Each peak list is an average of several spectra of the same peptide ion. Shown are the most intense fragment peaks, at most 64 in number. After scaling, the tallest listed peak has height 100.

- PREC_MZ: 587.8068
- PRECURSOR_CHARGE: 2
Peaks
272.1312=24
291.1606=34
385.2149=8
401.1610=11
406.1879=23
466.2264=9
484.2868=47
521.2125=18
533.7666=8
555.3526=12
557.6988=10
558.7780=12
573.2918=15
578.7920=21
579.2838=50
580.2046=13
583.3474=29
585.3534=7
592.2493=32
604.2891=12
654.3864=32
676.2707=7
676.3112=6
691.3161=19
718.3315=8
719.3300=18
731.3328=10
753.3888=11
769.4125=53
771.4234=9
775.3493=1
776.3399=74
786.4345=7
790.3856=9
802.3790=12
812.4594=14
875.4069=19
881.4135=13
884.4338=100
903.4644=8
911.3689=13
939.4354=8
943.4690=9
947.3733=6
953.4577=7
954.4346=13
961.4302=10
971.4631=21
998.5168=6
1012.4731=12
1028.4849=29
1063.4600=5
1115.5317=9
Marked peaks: y3 +SGK 291.1606, y4 +D 406.1879, y5 +D 521.2125, y6 +A 592.2493, y7 +V 691.3161, y8 +V 790.3856, y9 +I 903.4644, b2 +RD 272.1312, b3 +I 385.2149, b5 +VV 583.3474, b6 +A 654.3864, b7 +D 769.4125, b8 +D 884.4338, b9 +S 971.4631, b10 +G 1028.4849, b9-H2O 953.4577, b9-NH3 954.4346, a5 555.3526, a9 943.4690, precursor-H2O^2 578.7920, precursor-NH3^2 579.2838, internal VADD 401.1610
Proposed peptide: RDIVVADDSGK
Probability: 99%
Calculated mass: 1173.5990 Da
Intensity explained: 58%
Residues whose order the peaks leave open: R1-D2

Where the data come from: The biological material was derived from Zea mays. Tandem mass spectra were obtained by CID.